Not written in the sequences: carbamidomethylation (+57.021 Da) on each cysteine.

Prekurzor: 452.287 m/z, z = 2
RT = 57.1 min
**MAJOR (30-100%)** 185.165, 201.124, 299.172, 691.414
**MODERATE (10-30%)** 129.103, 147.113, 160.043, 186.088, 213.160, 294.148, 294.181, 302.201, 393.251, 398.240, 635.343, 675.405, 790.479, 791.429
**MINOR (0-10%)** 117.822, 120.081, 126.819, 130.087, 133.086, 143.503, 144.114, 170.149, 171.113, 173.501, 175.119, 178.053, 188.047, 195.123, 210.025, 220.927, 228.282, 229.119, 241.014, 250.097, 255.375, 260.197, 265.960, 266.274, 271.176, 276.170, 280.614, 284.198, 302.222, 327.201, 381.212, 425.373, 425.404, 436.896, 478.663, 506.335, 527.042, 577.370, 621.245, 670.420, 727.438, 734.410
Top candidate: LVNAIVFK [almost certain, 99%]
Share of listed intensity explained: 58% | Backbone bonds with an ion: 7 of 7 | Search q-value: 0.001 | Protein: Ovalbumin (SERPINB14, P01012) | Residues: 175-182 | Species: Gallus gallus | Precursor neutral mass: 902.559 Da
Fragment matches: 185.165 -> a2+, 691.414 -> y6+, 299.172 -> internal-NAI, 213.160 -> b2+, 294.181 -> y2+, 398.240 -> b4+, 393.251 -> y3+, 129.103 -> y1-H2O+, 790.479 -> y7+, 147.113 -> y1+, 186.088 -> internal-NA, 506.335 -> y4+, 577.370 -> y5+, 120.081 -> Imm-F, 130.087 -> y1-NH3+, 327.201 -> b3+, 381.212 -> b4-NH3+, 284.198 -> internal-AIV, 276.170 -> y2-H2O+

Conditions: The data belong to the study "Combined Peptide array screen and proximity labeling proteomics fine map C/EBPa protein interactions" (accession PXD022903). Material from Homo sapiens was analysed. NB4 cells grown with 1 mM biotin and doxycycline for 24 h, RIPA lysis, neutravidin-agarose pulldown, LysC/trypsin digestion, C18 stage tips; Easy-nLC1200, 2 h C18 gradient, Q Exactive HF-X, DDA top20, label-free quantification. Experimental condition: strain: NB4; material: cells; genotype: BirA* ligase only (control); extract: neutravidin pulldown of biotinylated proteins; method: BioID, label-free DDA, Q Exactive HF-X. Proteolysis was carried out with trypsin. The experiment used HCD for fragmentation.